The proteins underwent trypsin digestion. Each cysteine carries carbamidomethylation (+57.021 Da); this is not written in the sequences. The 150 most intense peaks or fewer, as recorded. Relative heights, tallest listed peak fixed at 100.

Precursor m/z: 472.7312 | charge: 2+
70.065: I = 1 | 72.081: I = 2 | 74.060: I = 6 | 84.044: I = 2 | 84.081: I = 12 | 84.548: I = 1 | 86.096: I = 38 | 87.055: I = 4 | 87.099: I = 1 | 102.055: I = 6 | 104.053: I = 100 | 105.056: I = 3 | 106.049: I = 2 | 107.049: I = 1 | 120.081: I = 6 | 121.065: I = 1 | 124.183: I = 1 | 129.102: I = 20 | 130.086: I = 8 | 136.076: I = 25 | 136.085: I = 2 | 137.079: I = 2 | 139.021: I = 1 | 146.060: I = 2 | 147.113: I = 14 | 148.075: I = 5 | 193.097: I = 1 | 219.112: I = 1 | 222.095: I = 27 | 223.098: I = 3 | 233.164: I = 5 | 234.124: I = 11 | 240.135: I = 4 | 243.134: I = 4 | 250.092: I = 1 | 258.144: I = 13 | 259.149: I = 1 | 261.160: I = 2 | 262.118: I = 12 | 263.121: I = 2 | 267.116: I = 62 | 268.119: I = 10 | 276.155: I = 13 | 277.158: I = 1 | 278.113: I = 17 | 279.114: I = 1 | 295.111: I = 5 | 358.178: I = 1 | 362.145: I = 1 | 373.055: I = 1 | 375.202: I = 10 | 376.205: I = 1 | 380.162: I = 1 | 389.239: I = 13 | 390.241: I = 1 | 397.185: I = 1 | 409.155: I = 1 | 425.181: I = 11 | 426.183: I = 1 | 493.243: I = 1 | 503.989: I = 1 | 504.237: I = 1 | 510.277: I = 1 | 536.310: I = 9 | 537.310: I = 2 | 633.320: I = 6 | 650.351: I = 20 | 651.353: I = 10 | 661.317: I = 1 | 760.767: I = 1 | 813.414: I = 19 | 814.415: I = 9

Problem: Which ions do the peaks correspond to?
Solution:
147.113  y1 +K
276.155  y2 +E
389.239  y3 +L
536.310  y4 +F
650.351  y5 +N
813.414  y6 +Y
295.111  b2 +MY
409.155  b3 +N
129.102  y1-H2O
130.086  y1-NH3
258.144  y2-H2O
633.320  y5-NH3
267.116  a2
233.164  int FL-CO
234.124  int NF-CO
243.134  int LE
261.160  int FL
262.118  int NF
278.113  int YN
375.202  int NFL
425.181  int YNF
84.044  immonium E-H2O
84.081  immonium K-NH3
86.096  immonium L/I
87.055  immonium N
102.055  immonium E
104.053  immonium M
120.081  immonium F
136.076  immonium Y
87.099  immonium L/I isotope
105.056  immonium M isotope
137.079  immonium Y isotope
259.149  y2-H2O isotope
263.121  int NF isotope
268.119  a2 isotope
277.158  y2 isotope
279.114  int YN isotope
376.205  int NFL isotope
390.241  y3 isotope
426.183  int YNF isotope
537.310  y4 isotope
651.353  y5 isotope
814.415  y6 isotope

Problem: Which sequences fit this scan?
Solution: MYNFLEK (prob. 99%)

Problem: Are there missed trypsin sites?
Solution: None were missed.

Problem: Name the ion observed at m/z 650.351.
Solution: At m/z 650.351: y5, corresponding to the last 5 residues (NFLEK), charge 1+.

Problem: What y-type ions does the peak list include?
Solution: y1, y2, y3, y4, y5 and y6.

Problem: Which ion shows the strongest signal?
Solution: m/z 104.053 corresponds to immonium M, i.e. the immonium ion of methionine.